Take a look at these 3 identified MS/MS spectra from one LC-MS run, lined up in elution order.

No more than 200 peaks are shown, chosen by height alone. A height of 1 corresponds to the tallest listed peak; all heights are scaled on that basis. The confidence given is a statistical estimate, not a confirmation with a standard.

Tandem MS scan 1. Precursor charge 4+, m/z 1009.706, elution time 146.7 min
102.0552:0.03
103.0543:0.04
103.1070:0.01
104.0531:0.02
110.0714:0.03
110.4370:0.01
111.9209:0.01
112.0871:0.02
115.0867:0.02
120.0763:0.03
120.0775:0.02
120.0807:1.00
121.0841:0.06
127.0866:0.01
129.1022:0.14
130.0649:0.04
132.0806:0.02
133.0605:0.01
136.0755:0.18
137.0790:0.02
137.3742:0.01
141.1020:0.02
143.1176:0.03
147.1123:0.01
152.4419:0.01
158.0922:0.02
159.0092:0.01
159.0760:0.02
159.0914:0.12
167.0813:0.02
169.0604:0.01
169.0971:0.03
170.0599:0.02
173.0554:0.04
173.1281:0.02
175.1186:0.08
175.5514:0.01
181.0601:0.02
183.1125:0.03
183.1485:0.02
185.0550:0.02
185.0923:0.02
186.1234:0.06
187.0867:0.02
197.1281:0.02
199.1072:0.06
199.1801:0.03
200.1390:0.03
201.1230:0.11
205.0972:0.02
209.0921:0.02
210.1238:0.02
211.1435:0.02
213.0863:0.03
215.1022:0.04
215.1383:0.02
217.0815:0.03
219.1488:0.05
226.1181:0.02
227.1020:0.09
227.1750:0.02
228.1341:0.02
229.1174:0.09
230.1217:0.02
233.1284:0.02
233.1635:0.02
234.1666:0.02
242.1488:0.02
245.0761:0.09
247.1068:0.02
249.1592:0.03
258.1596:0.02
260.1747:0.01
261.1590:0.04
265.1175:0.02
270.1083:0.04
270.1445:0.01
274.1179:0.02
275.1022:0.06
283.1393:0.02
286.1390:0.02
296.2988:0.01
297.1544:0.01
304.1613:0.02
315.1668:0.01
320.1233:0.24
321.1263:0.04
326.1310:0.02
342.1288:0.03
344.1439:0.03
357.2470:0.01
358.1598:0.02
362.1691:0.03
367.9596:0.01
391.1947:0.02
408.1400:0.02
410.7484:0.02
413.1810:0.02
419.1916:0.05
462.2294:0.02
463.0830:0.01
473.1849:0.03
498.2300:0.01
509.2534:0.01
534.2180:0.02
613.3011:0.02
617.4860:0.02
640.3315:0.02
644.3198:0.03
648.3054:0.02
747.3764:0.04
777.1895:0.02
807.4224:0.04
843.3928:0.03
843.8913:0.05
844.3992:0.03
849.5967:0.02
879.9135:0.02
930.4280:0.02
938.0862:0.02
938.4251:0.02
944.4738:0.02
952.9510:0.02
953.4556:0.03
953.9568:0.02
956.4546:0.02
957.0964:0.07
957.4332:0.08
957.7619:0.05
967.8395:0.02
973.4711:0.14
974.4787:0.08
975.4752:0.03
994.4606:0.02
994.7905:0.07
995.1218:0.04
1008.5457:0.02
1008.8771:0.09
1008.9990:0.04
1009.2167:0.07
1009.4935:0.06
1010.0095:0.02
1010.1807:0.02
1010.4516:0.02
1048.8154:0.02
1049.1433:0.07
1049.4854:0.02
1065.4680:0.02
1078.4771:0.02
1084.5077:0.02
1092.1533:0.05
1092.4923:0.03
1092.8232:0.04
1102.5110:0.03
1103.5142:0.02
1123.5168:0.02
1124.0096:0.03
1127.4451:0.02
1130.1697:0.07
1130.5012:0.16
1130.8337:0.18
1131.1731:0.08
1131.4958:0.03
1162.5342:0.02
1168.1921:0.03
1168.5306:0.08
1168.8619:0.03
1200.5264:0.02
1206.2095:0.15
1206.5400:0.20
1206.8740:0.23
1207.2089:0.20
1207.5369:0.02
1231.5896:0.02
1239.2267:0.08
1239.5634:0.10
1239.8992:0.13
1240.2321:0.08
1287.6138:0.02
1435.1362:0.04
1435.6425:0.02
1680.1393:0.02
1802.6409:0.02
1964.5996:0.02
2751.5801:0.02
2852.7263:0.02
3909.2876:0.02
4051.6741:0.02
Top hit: DGFVDLDEYIGDMYRPEDYPELDGKEPEWVASER as its M+1 isotope (confidence 0.90)
Chemical formula: C179H256N42O63S
Calculated mass: 4033.7840 Da
Matched intensity: 63%
Cleavages seen: 17 of 33
Peak labels: Imm-F (120.0807), b3 (320.1233), y30^3 13C2 (1206.8740), y30^3 13C (1206.5400), y30^3 13C3 (1207.2089), y28^3 13C2 (1130.8337), Imm-Y (136.0755), y28^3 13C (1130.5012), y30^3 (1206.2095), y8 (973.4711), y31^3 13C2 (1239.8992), Imm-W (159.0914), internal DL-28 (201.1230), y31^3 13C (1239.5634), internal PE (227.1020), internal DE (245.0761), internal DL (229.1174), y31^3 13C3 (1240.2321), y28^3 13C3 (1131.1731), y1 (175.1186), y8 13C (974.4787), y31^3 (1239.2267), y28^3 (1130.1697), y26^3 13C (1049.1433), y25^3 13C (994.7905), internal PE-28 (199.1072), Imm-F 13C (121.0841), internal GK (186.1234), b4 (419.1916), y6 (747.3764), b2 (173.0554), y25^3 13C2 (995.1218), internal VD (215.1022), b3 13C (321.1263), y16^2 13C (953.4556), internal SE (217.0815), y9 (1102.5110), Imm-E (102.0552), internal DLD (344.1439), y19^2 13C (1124.0096), internal PED (342.1288), y11^2 (644.3198), internal FVD (362.1691), y8 13C2 (975.4752), internal DLDE (473.1849), y26^3 (1048.8154), internal LDE (358.1598), internal PEW (413.1810), internal DEY (408.1400), b5 (534.2180), y25^3 (994.4606), y26^3 13C2 (1049.4854), internal GF (205.0972), internal AS (159.0760), Imm-Y 13C (137.0790), y9 13C (1103.5142), Imm-R-17 (112.0871), y4 (462.2294), y9-18 (1084.5077), internal PELDGK (640.3315), internal PE-18 (209.0921), y1-17 (158.0922), y19^2 (1123.5168), y2 (304.1613), internal DL 13C (230.1217), y16^2 13C2 (953.9568), y3 (391.1947), y16^2 (952.9510), Imm-M (104.0531), internal IGD (286.1390), internal RPED (498.2300), internal GKE-18 (297.1544), internal GKE (315.1668)

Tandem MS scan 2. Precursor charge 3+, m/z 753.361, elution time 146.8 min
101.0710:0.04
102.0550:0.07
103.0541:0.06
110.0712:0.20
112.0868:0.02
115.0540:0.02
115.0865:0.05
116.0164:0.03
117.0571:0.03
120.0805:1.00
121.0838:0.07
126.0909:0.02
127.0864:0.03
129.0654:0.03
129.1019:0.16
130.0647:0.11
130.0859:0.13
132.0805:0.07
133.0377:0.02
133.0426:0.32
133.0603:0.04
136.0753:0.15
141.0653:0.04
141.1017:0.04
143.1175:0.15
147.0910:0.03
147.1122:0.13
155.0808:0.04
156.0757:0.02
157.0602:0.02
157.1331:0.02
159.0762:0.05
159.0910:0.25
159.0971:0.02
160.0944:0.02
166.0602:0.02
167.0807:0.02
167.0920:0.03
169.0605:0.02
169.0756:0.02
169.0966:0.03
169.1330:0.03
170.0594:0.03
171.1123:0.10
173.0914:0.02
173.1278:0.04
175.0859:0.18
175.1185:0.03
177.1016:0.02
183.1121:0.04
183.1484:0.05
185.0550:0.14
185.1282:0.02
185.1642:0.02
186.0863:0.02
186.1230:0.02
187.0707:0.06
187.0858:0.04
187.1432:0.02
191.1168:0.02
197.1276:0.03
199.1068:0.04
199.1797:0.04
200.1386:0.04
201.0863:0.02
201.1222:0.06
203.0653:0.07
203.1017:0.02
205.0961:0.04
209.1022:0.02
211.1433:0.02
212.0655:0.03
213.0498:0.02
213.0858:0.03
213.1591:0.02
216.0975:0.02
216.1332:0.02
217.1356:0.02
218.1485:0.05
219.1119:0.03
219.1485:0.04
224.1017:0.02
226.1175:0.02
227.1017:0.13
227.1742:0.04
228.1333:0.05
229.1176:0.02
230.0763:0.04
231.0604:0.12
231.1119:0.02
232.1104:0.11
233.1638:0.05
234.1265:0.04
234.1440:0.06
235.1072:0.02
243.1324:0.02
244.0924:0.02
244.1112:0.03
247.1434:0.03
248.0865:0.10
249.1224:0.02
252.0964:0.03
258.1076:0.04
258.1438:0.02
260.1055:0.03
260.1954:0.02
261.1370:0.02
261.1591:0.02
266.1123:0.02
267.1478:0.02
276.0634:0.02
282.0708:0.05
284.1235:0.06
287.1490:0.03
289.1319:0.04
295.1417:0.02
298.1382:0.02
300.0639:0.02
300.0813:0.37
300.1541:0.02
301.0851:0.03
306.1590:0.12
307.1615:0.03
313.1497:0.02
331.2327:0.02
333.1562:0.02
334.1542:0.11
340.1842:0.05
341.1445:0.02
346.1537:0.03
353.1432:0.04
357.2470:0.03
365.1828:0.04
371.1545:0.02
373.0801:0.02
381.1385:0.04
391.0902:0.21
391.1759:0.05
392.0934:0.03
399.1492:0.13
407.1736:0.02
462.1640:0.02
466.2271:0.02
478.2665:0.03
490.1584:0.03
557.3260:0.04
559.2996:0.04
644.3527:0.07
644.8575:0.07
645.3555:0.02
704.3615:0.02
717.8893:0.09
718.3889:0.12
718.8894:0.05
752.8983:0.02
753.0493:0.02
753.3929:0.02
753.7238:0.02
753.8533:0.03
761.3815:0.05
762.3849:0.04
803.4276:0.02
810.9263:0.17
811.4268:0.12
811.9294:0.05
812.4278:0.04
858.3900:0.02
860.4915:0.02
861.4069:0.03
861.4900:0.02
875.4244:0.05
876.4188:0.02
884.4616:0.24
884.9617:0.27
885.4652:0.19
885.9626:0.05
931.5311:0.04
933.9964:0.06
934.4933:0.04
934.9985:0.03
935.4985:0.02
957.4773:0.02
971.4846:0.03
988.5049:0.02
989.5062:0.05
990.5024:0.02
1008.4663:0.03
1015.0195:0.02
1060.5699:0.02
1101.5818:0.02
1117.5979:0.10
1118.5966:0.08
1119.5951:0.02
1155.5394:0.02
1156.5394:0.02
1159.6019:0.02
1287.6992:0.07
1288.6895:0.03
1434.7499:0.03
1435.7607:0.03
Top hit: DDC(cam)VFWFGIGEAFRPELAK as its M+1 isotope (confidence 0.99)
Chemical formula: C105H149N25O29S
Calculated mass: 2256.0674 Da
Matched intensity: 47%
Cleavages seen: 14 of 18
Peak labels: Imm-F (120.0805), Imm-C(cam) (133.0426), y15^2 13C (884.9617), Imm-W (159.0910), y15^2 (884.4616), b3 (391.0902), y15^2 13C2 (885.4652), y14^2 (810.9263), y1-18 (129.1019), y1 (147.1122), y1-17 (130.0859), b2 (231.0604), y13^2 13C (718.3889), y14^2 13C (811.4268), y10 (1117.5979), y13^2 (717.8893), y10 13C (1118.5966), y12^2 (644.3527), Imm-F 13C (121.0838), y12^2 13C (644.8575), y12 (1287.6992), Imm-E (102.0550), a2 (203.0653), y16^2 (933.9964), y2-17 (201.1222), y13^2 13C2 (718.8894), y15^2 13C3 (885.9626), y2 (218.1485), internal PEL (340.1842), y14^2 13C2 (811.9294), internal WFG (391.1759), internal GIG (228.1333), y10^2 (559.2996), y5 (557.3260), y2-18 (200.1386), y16^2 13C (934.4933), y8 (931.5311), internal GEA (258.1076), y14^2 13C3 (812.4278), b4 (490.1584), b3 13C (392.0934), y16^2 13C2 (934.9985), b2-18 (213.0498), b3-18 (373.0801), y3 (331.2327), y10 13C2 (1119.5951), internal IGE (300.1541), y16^2 13C3 (935.4985), internal C(cam)VF (407.1736), y9 (1060.5699), Imm-R-17 (112.0868), a4 (462.1640), y7 (860.4915), y12^2 13C2 (645.3555), Imm-W 13C (160.0944), y7 13C (861.4900)

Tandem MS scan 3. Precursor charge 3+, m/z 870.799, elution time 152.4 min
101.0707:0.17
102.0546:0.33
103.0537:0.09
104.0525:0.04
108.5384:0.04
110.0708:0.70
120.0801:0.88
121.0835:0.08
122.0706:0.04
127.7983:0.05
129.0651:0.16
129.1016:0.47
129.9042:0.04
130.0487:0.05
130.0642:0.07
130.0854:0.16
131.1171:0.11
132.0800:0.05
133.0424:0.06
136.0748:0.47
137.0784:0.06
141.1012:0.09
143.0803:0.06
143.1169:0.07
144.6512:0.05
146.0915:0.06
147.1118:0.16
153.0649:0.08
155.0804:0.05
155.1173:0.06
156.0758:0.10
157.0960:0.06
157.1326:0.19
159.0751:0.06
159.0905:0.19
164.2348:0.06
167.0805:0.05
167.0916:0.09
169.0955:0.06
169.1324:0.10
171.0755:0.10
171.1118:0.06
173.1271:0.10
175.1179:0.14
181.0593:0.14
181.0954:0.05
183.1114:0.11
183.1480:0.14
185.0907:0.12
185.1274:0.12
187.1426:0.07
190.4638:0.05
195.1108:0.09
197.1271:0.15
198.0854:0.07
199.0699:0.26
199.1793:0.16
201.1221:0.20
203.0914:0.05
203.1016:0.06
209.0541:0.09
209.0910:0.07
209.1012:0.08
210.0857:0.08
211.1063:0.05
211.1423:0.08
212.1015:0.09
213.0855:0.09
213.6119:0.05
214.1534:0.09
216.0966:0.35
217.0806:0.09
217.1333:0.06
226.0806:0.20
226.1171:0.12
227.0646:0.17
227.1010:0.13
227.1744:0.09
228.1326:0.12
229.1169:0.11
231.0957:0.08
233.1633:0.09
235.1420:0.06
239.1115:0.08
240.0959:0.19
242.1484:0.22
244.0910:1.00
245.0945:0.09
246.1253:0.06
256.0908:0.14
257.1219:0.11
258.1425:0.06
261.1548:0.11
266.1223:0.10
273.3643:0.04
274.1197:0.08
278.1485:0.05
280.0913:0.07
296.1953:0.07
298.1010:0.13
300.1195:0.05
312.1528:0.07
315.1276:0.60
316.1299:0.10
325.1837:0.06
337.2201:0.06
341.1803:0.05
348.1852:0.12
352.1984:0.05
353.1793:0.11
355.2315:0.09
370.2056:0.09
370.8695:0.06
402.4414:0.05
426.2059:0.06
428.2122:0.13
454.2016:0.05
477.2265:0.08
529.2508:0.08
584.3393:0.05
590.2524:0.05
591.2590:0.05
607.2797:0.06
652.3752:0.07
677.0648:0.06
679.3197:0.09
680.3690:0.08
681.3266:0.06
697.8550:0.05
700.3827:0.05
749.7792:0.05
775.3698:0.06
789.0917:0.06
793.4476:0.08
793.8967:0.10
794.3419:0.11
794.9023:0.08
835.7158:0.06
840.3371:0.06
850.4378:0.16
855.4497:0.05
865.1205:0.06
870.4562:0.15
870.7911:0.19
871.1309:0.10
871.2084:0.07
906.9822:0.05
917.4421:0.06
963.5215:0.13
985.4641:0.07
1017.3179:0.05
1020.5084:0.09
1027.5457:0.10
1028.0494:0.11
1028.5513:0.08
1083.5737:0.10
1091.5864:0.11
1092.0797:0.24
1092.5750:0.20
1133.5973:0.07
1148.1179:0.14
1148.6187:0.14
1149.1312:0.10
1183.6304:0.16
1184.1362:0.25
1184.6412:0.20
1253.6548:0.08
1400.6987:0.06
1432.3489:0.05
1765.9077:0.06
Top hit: NEALQQLLLSTGHALLIDTTESNK as its M+1 isotope (confidence 0.99)
Chemical formula: C112H189N31O40
Calculated mass: 2608.3708 Da
Matched intensity: 42%
Cleavages seen: 16 of 23
Peak labels: b2 (244.0910), Imm-H (110.0708), b3 (315.1276), y1-18 (129.1016), a2 (216.0966), Imm-E (102.0546), y22^2 13C (1184.1362), y20^2 13C (1092.0797), y20^2 13C2 (1092.5750), b2-18 (226.0806), y22^2 13C2 (1184.6412), precursor^3 13C (870.7911), Imm-Q (101.0707), b2-17 (227.0646), y22^2 (1183.6304), y1-17 (130.0854), y16^2 (850.4378), y1 (147.1118), precursor^3 (870.4562), y21^2 13C (1148.6187), y21^2 (1148.1179), b4 (428.2122), y18^2 (963.5215), b3-17 (298.1010), y3 (348.1852), y19^2 13C (1028.0494), y2 (261.1548), y7 (794.3419), y20^2 (1091.5864), b3 13C (316.1299), y15^2 (793.8967), y19^2 (1027.5457), internal GHA (266.1223), precursor^3 13C2 (871.1309), internal LQQ (370.2056), internal QLL (355.2315), y6 (679.3197), y9 (1020.5084), b2 13C (245.0945), y4 (477.2265), y19^2 13C2 (1028.5513), y10 (1133.5973), y17^2 (906.9822)

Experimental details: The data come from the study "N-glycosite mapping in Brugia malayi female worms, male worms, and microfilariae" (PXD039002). The sample derives from Brugia malayi. Worm lysis in SDS/DTT, FASP trypsin digestion, optional Fbs1-GYR N-glycopeptide enrichment, PNGase F deglycosylation in 18O water; nanoLC C18 (Aurora 25 cm) 180 min gradient, Q Exactive, top-10 stepped-energy HCD, technical triplicates. Conditions of this sample: material: microfilariae; time: microfilariae; treatment: PNGase F deglycosylation in 18O water; extract: total tryptic peptides (no enrichment). Proteolysis: trypsin. Peptides were fragmented with HCD and the spectra were recorded on Q Exactive.